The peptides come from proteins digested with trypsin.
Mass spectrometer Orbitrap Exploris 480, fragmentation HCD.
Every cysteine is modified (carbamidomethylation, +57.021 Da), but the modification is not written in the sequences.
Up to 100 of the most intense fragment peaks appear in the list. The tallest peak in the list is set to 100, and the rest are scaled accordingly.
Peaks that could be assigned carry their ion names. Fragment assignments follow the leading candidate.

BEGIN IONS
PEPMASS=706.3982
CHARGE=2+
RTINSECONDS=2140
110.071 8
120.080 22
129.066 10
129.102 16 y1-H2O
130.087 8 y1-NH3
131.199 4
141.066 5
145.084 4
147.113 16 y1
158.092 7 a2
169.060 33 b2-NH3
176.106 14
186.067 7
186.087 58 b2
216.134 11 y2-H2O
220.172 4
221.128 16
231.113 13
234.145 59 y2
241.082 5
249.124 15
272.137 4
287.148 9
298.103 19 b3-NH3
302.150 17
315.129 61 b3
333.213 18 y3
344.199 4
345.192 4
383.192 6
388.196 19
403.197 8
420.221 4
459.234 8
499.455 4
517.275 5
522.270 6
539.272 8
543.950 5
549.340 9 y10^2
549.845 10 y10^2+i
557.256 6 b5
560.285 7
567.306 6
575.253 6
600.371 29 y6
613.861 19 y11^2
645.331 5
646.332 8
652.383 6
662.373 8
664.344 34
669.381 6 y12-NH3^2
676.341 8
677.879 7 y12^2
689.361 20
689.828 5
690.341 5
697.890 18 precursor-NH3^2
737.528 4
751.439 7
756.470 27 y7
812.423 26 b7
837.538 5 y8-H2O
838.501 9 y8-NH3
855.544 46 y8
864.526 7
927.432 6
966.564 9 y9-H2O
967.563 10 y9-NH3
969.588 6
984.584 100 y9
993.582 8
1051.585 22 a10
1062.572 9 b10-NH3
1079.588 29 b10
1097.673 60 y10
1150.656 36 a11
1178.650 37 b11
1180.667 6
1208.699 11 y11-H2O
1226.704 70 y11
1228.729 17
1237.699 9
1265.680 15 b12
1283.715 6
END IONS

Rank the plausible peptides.
GQEIEVRPGIVSK
How sure: 99%

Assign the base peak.
The identity of the m/z 984.584 peak is y9: the last 9 residues (EVRPGIVSK), charge 1+.